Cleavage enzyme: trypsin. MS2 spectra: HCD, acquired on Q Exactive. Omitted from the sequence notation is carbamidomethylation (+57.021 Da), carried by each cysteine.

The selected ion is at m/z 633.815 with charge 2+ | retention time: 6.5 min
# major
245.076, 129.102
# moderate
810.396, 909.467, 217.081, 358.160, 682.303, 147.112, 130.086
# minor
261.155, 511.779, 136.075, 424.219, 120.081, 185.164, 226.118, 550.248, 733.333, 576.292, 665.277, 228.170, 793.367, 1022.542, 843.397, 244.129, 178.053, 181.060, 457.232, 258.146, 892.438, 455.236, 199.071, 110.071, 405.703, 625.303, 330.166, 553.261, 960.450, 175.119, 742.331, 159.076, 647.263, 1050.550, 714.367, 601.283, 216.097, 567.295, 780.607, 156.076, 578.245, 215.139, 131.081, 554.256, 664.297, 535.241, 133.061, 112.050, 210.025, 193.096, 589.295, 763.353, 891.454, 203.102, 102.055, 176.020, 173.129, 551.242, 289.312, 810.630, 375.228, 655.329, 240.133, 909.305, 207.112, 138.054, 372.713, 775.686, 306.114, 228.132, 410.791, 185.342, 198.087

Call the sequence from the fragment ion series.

At charge 2+, a precursor m/z of 633.815 gives a neutral mass of 1265.615 Da.

The y ladder begins at 19.018 (water plus a proton) and is read from the C-terminus:
y1 147.112: +128.094 = K
y2 261.155: +114.043 = N
y3 424.219: +163.064 = Y
y4 553.261: +129.042 = E
y5 682.303: +129.042 = E
y6 810.396: +128.093 = K
y7 909.467: +99.071 = V
y8 1022.542: +113.075 = L/I
Beyond the last y ion, up to the whole peptide (MH+): 244.08 = a gap (could be D + E, or M(+15.99) + P, in either order)

Reading from the N-terminal end, the b series starts at a proton (1.007):
b2 245.076: +244.069 = a gap (could be D + E, or M(+15.99) + P, in either order)
b3 358.160: +113.084 = L/I
b4 457.232: +99.072 = V
b6 714.367: +257.135 = a gap (could be A + W, or E + K, or R + T, in either order)
b7 843.397: +129.030 = E
Final b -> MH+ less water: 405.22 = an unread stretch

The steps fix [244.069 Da]LVKEEYNK, where a mass stands for residues that they leave open. Read L as L or I.

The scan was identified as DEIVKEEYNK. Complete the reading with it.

244.069: DE, 244.070 by calculation
Peptide mass: 1265.614 Da (calculated).

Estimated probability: 99%
Fragment assignments: immonium E = 102.06, y1-H2O = 129.10, y1-NH3 = 130.09, immonium Y = 136.08, y1 = 147.11, a2 = 217.08, internal VK = 228.17, internal KE-H2O = 240.13, y2-NH3 = 244.13, b2 = 245.08, internal KE = 258.15, y2 = 261.16, a3 = 330.17, b3 = 358.16, y6^2 = 405.70, y3 = 424.22, y7^2 = 455.24, b4 = 457.23, y8^2 = 511.78, internal KEEY = 550.25, y4 = 553.26, y9-H2O^2 = 567.30, y9^2 = 576.29, parent-NH3^2 = 625.30, y5-H2O = 664.30, y5-NH3 = 665.28, y5 = 682.30, b6 = 714.37, y6-NH3 = 793.37, y6 = 810.40, b7 = 843.40, y7-H2O = 891.45, y7-NH3 = 892.44, y7 = 909.47, y8 = 1022.54